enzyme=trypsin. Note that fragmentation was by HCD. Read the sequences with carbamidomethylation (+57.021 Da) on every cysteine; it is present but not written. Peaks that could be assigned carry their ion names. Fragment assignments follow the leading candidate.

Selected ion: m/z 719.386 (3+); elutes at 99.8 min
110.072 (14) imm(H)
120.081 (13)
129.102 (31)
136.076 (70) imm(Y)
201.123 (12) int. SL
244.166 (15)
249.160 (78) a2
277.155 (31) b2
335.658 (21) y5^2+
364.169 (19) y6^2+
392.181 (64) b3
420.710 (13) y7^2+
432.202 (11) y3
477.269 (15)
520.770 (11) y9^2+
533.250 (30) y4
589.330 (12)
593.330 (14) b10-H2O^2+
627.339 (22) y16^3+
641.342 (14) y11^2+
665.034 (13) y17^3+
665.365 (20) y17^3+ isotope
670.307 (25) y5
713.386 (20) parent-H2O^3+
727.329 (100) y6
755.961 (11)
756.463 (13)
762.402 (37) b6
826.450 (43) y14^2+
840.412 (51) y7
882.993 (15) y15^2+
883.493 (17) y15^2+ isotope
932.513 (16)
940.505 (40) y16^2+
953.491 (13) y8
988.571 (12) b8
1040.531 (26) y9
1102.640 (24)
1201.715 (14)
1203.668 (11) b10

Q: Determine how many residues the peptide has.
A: A total of 18 residues.

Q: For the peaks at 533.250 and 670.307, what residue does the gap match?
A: The gap amounts to 137.057; the matching residue is histidine (H) at residue mass 137.059.

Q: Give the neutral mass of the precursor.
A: (m/z − 1.00728) × 3 = 2155.136 Da.

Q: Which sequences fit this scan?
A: {"YLDIKEILQSLLGHTCPR": "99%"}